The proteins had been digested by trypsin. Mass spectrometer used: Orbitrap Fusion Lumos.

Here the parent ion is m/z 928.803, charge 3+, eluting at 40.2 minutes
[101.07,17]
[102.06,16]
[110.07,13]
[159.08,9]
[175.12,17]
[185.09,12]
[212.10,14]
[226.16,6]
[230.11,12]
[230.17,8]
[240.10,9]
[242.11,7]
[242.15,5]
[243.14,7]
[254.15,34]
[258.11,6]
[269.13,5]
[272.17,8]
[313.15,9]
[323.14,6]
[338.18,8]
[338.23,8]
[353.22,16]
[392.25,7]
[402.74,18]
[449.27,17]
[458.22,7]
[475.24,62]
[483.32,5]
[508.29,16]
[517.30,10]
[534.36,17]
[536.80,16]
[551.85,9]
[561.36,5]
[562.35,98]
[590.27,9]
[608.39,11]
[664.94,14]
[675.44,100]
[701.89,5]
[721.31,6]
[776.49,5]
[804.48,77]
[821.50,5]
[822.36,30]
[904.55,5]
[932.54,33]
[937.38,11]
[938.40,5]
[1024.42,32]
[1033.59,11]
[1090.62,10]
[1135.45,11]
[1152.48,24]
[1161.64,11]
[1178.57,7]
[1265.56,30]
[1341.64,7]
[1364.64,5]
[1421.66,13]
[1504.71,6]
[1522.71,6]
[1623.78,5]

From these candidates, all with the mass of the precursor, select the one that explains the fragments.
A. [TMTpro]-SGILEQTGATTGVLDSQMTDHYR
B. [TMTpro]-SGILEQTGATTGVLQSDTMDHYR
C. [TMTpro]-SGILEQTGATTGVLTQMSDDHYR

Which one? B, [TMTpro]-SGILEQTGATTGVLQSDTMDHYR. Count the b and y ions that match: 19 for A, 22 for B and 18 for C.

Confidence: 0.99
What each peak is: immonium Q = 101.07; immonium E = 102.06; immonium H = 110.07; TG internal = 159.08; y1+ = 175.12; QT-H2O internal = 212.10; QT internal = 230.11; EQ-H2O internal = 240.10; LQ internal = 242.15; LE internal = 243.14; EQ internal = 258.11; y2+ = 338.18; b1+ = 392.25; b2+ = 449.27; y3-NH3+ = 458.22; y3+ = 475.24; a3+ = 534.36; b3+ = 562.35; y4+ = 590.27; b4+ = 675.44; y5+ = 721.31; a5+ = 776.49; b5+ = 804.48; y6+ = 822.36; a6+ = 904.55; b6+ = 932.54; y7+ = 937.38; y8+ = 1024.42; b7+ = 1033.59; b8+ = 1090.62; y9-NH3+ = 1135.45; y9+ = 1152.48; b9+ = 1161.64; y10+ = 1265.56; y11+ = 1364.64; y12+ = 1421.66; y13-H2O+ = 1504.71; y13+ = 1522.71